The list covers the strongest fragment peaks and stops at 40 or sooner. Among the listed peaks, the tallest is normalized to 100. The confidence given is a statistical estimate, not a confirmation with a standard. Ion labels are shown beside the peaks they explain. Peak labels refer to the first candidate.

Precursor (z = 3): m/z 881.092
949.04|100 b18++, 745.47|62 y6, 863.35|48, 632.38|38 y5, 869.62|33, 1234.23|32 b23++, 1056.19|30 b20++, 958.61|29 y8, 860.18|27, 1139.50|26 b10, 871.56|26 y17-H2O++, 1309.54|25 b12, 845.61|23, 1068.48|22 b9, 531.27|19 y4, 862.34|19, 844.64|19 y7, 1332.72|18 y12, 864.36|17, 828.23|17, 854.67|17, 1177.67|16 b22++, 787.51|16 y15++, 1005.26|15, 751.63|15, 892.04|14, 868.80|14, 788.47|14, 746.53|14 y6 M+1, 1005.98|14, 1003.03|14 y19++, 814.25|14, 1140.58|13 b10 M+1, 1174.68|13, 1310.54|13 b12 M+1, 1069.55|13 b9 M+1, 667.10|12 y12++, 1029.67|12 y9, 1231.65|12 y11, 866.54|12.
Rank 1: LYNDMAC[+71.0371]SVAGITSDANVLTNELR
Conf.: 35%
Precursor neutral mass: 2640.254 Da

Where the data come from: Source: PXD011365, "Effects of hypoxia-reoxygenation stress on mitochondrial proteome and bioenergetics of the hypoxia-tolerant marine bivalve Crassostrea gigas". Origin (species): Magallana gigas. Sample conditions: material: gill mitochondria; extract: phosphoprotein-enriched mitochondrial proteins. Digestion protease: trypsin. Fragmentation method: CID. Low-resolution MS/MS; allow 0.5 m/z on fragment masses.